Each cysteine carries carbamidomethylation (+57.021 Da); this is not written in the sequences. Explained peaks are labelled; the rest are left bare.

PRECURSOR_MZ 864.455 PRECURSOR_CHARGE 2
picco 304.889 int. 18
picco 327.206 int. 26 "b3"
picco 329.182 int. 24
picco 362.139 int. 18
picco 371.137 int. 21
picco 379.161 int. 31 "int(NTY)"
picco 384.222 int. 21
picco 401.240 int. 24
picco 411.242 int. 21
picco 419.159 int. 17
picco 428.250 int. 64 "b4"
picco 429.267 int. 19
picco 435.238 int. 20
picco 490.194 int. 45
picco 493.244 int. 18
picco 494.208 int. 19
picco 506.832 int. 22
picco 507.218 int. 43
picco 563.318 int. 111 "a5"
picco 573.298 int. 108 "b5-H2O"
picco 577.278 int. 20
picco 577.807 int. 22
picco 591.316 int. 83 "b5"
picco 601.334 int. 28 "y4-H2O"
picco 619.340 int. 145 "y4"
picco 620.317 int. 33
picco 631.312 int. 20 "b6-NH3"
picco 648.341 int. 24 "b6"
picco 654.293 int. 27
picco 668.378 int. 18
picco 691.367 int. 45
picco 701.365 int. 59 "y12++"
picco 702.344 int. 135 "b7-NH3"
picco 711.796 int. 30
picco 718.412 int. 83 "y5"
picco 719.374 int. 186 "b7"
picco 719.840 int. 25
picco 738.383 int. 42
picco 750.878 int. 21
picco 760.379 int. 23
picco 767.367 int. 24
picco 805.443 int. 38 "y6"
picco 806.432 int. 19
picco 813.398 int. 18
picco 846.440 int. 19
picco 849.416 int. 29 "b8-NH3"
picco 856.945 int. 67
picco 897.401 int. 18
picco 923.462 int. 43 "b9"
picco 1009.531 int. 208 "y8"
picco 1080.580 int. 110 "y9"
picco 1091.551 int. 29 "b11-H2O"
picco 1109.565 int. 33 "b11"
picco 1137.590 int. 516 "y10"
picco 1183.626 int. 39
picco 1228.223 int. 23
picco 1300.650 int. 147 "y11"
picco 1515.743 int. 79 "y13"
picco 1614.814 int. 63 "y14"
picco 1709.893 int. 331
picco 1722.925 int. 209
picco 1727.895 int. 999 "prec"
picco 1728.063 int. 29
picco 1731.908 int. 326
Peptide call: IVNTYGAFGSVTK(+86.04)ER (0.90)
Monoisotopic mass: 1726.8890 Da | Bond coverage: 10 of 14 | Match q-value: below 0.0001 | From protein: Lipase maturation factor 1 (Lmf1, Q3U3R4) | Protein positions: 404-418

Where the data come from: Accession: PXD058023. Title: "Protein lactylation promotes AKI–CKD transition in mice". The specimen is from Mus musculus. Experimental condition: material: kidney. Digestion enzyme: trypsin. Tandem mass spectra were obtained on timsTOF Pro. Fragment m/z values are singly charged equivalents where a charge could be assigned, and as recorded otherwise.